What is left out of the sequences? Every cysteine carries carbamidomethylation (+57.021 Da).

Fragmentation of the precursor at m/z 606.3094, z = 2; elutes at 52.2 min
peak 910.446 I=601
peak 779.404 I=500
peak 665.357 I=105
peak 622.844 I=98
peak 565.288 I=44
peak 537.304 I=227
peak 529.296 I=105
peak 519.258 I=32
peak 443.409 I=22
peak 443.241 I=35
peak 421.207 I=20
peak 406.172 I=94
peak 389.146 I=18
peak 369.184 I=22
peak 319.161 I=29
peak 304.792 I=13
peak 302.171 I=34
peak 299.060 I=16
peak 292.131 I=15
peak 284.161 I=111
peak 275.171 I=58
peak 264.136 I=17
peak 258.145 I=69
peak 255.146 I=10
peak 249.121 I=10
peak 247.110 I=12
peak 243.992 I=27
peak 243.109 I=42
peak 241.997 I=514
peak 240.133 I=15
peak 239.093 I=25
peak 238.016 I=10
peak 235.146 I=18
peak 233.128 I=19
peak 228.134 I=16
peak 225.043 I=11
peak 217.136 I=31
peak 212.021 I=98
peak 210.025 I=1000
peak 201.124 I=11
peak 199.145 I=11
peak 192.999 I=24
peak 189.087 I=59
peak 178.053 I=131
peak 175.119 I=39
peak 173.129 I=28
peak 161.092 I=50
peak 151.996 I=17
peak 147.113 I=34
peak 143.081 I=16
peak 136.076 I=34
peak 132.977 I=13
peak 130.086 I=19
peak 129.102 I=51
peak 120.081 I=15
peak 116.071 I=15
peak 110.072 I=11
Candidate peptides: {"TSLMNQYVQK": "99%"}
Modifications: none
Molecular formula: C52H86N14O17S
Calculated monoisotopic mass: 1210.6016 Da
Precursor error: +2.2 ppm
Observed mass: 1210.604 Da
Marked peaks:
ion	m/z
y1-H2O	129.102
y1-NH3	130.086
imm. Y	136.076
y1	147.113
a2	161.092
int. SL-CO	173.129
b2	189.087
int. SL	201.124
int. VQ	228.134
int. NQ	243.109
y2-NH3	258.145
int. QY-CO	264.136
y2	275.171
b3-H2O	284.161
int. QY	292.131
b3	302.171
int. NQY	406.172
int. QYVQ	519.258
y4	537.304
y5	665.357
y6	779.404
y7	910.446

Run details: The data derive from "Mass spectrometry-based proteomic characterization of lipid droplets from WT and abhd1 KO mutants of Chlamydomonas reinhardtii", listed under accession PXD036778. This sample is of Chlamydomonas reinhardtii origin. Sample details: material: isolated lipid droplets; treatment: nitrogen starvation; genotype: abhd1-2 knockout. Protease for the digest: trypsin. Spectra from Q Exactive HF.